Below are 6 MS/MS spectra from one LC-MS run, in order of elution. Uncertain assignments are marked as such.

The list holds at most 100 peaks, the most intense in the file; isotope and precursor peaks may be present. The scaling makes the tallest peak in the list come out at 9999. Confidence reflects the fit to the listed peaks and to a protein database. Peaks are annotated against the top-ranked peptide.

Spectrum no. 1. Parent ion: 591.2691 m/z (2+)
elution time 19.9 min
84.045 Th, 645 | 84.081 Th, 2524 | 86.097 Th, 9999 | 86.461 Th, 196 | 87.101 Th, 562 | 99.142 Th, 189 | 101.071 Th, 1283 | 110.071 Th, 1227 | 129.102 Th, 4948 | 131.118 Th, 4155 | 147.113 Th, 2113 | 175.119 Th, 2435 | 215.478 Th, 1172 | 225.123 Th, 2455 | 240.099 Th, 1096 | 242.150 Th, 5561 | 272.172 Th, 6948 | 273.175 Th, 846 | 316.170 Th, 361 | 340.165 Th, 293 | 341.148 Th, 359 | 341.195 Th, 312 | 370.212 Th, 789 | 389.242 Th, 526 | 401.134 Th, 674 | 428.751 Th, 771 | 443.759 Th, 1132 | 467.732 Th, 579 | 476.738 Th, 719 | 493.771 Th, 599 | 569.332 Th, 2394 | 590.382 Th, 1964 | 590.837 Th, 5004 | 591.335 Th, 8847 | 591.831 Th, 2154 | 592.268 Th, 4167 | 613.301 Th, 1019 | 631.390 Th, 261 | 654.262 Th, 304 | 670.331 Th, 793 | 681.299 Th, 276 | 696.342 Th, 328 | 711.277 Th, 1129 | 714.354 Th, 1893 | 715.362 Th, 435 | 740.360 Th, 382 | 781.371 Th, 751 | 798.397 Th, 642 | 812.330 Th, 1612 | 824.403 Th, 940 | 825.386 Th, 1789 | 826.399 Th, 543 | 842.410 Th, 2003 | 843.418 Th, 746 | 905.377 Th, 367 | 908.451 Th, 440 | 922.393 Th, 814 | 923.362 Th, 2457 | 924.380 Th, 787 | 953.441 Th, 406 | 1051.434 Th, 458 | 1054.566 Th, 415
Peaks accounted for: y1 +R (175.12) | y2 +P (272.17) | y5 +NTS(+79.97) (654.26) | y6 +G (711.28) | y7 +T (812.33) | b2 +IQ (242.15) | b3 +Q (370.21) | y3-H3PO4 (341.20) | y6-H3PO4 (613.30) | y7-H3PO4 (714.35) | y8-H3PO4 (842.41) | y8-NH3 (923.36) | b2-NH3 (225.12) | immonium Q-NH3 (84.05) | immonium L/I (86.10) | immonium Q (101.07) | immonium L/I M+1 (87.10) | y2 M+1 (273.18) | y7-H3PO4 M+1 (715.36) | y8-H3PO4 M+1 (843.42)
Suggested sequence: IQQTGNTS(+79.97)PR
Posterior probability: 0.98
Precursor mass error: -0.1 ppm; Explained intensity: 43%

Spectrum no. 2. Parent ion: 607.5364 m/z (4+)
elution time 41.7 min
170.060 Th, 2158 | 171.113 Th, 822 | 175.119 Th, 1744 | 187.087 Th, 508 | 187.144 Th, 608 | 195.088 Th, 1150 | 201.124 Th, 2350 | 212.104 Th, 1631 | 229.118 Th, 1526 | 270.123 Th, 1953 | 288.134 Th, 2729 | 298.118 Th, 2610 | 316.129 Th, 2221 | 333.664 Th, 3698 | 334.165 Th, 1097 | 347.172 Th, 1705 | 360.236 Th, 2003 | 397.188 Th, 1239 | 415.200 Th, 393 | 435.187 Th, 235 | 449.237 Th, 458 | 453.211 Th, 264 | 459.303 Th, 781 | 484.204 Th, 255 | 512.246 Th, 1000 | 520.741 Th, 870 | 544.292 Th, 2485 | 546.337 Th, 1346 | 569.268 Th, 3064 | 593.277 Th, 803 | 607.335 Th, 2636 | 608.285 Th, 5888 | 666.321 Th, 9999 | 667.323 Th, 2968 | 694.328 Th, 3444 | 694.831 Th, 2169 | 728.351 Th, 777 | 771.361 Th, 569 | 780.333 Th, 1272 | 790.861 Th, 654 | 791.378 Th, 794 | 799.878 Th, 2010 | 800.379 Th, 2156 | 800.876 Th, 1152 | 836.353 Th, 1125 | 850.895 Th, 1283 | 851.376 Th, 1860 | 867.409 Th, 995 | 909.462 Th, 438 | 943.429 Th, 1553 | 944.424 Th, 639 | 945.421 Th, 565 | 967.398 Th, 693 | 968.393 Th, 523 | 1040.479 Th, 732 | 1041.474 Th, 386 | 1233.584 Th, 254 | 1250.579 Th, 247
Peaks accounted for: y1 +R (175.12) | y4 +SYS (512.25) | y5 +G (569.27) | y6 +P (666.32) | y6++ (333.66) | y7++ +Y (415.20) | y9 +GG (943.43) | y10 +P (1040.48) | y10++ (520.74) | b2 +HG (195.09) | b14++ (694.33) | b16++ +PG (771.36) | b17++ +G (799.88) | b12-H2O++ (593.28) | internal-PGG (212.10) | y6++ M+1 (334.17) | y6 M+1 (667.32) | b14++ M+1 (694.83) | b17++ M+1 (800.38) | b17++ M+2 (800.88) | y9 M+1 (944.42) | y9 M+2 (945.42) | y10 M+1 (1041.47)
Suggested sequence: HGGNFSGAR(+28.03)FGSPSPGGYPGSYSR
Posterior probability: 0.30

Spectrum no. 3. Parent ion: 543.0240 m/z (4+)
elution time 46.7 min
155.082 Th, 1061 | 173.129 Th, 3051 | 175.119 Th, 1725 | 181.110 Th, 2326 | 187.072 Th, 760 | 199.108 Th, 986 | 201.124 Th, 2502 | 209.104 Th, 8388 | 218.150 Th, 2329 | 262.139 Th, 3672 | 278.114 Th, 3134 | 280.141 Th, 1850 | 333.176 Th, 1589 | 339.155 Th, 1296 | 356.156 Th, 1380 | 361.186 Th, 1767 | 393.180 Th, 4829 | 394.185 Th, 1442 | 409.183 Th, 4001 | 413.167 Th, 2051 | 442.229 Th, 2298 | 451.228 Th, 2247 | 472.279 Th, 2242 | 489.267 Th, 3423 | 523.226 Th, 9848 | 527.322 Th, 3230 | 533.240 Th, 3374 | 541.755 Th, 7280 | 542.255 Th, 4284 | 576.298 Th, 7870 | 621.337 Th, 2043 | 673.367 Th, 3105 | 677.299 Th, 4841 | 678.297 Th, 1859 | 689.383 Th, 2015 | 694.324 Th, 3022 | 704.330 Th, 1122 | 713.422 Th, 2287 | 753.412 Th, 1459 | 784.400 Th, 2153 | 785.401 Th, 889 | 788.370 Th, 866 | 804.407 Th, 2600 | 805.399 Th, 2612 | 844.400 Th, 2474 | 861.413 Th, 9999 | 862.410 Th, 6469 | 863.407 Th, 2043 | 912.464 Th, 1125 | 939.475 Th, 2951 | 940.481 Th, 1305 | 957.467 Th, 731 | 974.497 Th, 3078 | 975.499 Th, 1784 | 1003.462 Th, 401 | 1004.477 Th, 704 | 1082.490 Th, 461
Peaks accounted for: y2 +DK (262.14) | y3 +M (393.18) | y8 (861.41) | y9 +L (974.50) | b2 +HA (209.10) | b3 +A (280.14) | b4 +E (409.18) | b5 +N (523.23) | b7 +PG (677.30) | b7++ (339.16) | b8 +K (805.40) | y6-NH3 (704.33) | y9-NH3 (957.47) | b8-NH3 (788.37) | b10-NH3++ (533.24) | a2 (181.11) | internal-PG (155.08) | internal-YN (278.11) | internal-GT(-18.01)NT (356.16) | internal-PGKYNI (673.37) | y3 M+1 (394.19) | b7 M+1 (678.30) | y8 M+1 (862.41) | y8 M+2 (863.41) | y9 M+1 (975.50)
Suggested sequence: HAAENPGKYNILGT(-18.01)NTIMDK
Posterior probability: 0.80
Could also be: HAAENPGKYNILGTNT(-18.01)IMDK - 0.05
Too few site-determining ions to place the modification firmly.
Protein: Heterogeneous nuclear ribonucleoprotein U (Hnrnpu, Q8VEK3)

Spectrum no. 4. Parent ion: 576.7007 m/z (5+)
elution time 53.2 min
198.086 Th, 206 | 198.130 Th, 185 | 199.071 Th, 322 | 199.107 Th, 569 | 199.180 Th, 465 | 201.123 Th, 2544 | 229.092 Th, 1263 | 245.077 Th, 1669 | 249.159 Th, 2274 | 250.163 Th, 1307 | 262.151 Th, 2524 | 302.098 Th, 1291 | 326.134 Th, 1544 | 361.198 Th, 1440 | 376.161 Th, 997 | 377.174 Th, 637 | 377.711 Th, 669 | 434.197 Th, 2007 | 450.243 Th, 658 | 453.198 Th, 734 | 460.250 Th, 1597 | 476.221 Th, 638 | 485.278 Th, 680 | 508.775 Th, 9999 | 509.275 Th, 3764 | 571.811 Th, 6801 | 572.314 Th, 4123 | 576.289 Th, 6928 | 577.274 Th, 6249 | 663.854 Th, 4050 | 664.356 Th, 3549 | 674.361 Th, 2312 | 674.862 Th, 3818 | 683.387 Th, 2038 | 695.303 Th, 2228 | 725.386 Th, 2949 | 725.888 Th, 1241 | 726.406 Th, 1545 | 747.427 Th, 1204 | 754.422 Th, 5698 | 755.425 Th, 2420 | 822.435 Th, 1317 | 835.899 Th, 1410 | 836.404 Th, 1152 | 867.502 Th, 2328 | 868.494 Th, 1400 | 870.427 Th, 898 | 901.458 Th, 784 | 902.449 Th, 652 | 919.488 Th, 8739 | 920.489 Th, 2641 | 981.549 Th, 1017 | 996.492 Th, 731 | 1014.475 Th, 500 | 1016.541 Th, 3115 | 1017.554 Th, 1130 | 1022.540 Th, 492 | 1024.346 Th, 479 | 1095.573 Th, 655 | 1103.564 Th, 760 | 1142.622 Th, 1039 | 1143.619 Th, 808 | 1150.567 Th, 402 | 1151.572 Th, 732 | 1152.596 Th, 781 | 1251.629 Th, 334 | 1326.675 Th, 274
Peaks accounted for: y10 (1142.62) | y10++ (571.81) | y12 +PS (1326.68) | y12++ (663.85) | y15++ +DDN (835.90) | b6 (683.39) | b7 +A (754.42) | b7++ (377.71) | b8 +L (867.50) | b9 +N (981.55) | b10 +N (1095.57) | y10++ M+1 (572.31) | y12++ M+1 (664.36) | b7 M+1 (755.43) | y15++ M+1 (836.40) | y10 M+1 (1143.62)
Suggested sequence: LARVENALNNLDDNPSPGDRQSLLEK at M+1
Posterior probability: 0.90
Explained intensity: 29%; Protein: Protein Shroom2 (Shroom2, A2ALU4)

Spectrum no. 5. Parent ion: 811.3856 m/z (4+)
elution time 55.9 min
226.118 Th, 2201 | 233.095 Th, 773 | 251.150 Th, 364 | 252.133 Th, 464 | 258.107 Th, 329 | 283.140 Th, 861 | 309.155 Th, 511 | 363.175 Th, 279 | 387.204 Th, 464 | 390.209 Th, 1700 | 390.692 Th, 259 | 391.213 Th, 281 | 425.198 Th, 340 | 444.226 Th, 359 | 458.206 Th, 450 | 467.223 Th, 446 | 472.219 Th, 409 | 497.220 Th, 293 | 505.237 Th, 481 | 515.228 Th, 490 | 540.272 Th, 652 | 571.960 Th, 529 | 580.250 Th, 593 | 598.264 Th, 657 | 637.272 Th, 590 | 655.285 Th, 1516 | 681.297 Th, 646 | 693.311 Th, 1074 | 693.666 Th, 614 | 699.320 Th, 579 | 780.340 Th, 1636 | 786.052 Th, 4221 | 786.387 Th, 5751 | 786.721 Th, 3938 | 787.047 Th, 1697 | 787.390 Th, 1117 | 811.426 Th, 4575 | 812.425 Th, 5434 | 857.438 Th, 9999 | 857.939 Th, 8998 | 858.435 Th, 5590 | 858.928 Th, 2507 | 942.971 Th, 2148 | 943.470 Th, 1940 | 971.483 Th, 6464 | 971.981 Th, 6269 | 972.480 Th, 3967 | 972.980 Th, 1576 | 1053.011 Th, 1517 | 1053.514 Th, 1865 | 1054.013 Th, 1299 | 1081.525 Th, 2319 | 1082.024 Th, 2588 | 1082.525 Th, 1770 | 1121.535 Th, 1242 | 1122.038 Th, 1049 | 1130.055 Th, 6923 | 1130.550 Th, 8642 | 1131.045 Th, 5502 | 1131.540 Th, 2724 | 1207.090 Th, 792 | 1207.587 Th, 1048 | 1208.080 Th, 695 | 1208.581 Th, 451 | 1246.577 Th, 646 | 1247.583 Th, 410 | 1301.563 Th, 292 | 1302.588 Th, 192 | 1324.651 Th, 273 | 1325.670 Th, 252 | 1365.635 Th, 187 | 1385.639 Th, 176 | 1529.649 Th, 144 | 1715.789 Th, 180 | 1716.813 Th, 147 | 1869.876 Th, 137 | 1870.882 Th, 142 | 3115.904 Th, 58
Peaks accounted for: y3 +QSR (390.21) | y4 +D (505.24) | y12 (1246.58) | y16++ (857.44) | y16+++ (571.96) | y18++ +GN (942.97) | y19++ +G (971.48) | y20++ +Y (1053.01) | y21++ +G (1081.53) | y22++ +P (1130.06) | y23+++ +P (786.05) | y24++ +G (1207.09) | b2 +MT (233.10) | b4 +PQ (458.21) | b5 +G (515.23) | b13 (1301.56) | b16 +GGN (1529.65) | y22-NH3++ (1121.54) | b5-H2O (497.22) | b7-H2O (681.30) | internal-PQ (226.12) | internal-GPP (252.13) | internal-PQG (283.14) | internal-GPPG (309.16) | internal-PQGPS (467.22) | internal-PPGYG (472.22) | internal-PQGPSM (598.26) | y3 M+1 (391.21) | y23+++ M+1 (786.39) | y23+++ M+2 (786.72) | y16++ M+1 (857.94) | y16++ M+2 (858.44) | y18++ M+1 (943.47) | y19++ M+1 (971.98) | y19++ M+2 (972.48) | y19++ M+3 (972.98) | y20++ M+1 (1053.51) | y20++ M+2 (1054.01) | y21++ M+1 (1082.02) | y21++ M+2 (1082.53) | y22-NH3++ M+1 (1122.04) | y22++ M+1 (1130.55) | y22++ M+2 (1131.05) | y22++ M+3 (1131.54) | y24++ M+1 (1207.59) | y24++ M+2 (1208.08) | y24++ M+3 (1208.58) | y12 M+1 (1247.58)
Suggested sequence: MTPQGPSMGPPGYGGNPSVR(+28.03)PGLAQSGMDQSR
Posterior probability: 0.85
Precursor mass error: +2.0 ppm; Explained intensity: 81%; Protein: SWI/SNF-related matrix-associated actin-dependent regulator of chromatin subfamily D member 1 (Smarcd1, Q61466)

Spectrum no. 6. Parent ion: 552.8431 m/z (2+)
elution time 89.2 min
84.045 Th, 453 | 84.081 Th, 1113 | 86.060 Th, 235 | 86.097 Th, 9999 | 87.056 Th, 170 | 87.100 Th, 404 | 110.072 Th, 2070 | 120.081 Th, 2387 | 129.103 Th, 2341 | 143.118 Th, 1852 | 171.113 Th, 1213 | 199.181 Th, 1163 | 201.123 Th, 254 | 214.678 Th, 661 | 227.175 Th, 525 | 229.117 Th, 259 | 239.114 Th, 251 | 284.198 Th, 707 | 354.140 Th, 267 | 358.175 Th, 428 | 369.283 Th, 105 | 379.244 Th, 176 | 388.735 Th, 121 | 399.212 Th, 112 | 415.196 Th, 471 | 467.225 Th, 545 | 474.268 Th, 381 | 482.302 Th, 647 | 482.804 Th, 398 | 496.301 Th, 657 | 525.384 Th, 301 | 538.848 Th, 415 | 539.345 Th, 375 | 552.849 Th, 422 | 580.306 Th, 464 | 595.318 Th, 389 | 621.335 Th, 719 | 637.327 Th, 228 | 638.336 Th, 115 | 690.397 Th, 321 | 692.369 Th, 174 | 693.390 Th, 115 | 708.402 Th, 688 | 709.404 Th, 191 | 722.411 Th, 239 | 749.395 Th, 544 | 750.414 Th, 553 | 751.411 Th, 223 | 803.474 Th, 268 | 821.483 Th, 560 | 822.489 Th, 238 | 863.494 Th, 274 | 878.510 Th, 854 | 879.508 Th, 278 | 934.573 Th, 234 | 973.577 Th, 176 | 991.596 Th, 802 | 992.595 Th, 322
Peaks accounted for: no assignments
Suggested sequence: unknown

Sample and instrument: The sample analysed here came from Mus musculus. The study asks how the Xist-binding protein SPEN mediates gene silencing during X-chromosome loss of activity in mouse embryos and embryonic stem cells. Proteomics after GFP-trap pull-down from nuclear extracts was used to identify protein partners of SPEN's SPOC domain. Sample details: material: nuclear extract; extract: GFP-trap immunoprecipitate. The peptides result from digestion with trypsin. Acquired on Q Exactive HF-X with HCD.